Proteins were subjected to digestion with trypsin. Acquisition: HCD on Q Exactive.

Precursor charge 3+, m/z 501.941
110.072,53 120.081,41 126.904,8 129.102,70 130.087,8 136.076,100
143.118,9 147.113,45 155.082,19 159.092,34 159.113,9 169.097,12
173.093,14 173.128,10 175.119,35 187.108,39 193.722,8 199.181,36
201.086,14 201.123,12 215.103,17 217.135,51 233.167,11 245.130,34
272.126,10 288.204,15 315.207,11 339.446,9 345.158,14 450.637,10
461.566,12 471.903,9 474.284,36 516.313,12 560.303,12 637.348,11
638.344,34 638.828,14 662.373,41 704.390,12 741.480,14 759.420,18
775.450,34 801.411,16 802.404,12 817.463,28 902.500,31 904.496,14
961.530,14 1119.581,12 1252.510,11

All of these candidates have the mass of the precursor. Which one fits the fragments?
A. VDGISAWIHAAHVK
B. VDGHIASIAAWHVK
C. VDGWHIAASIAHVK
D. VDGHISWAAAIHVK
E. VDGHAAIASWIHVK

VDGISAWIHAAHVK, choice A. Matched b and y ions stand at 7 for A, 3 for B, 3 for C, 3 for D and 3 for E.

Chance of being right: 99%
Assignments: 110.072 = H immonium, 129.102 = y1-18, 130.087 = y1-17, 147.113 = y1, 159.092 = W immonium, 187.108 = a2, 215.103 = b2, 272.126 = b3, 345.158 = internal SAW, 560.303 = y10^2, 662.373 = y6, 775.450 = y7, 961.530 = y8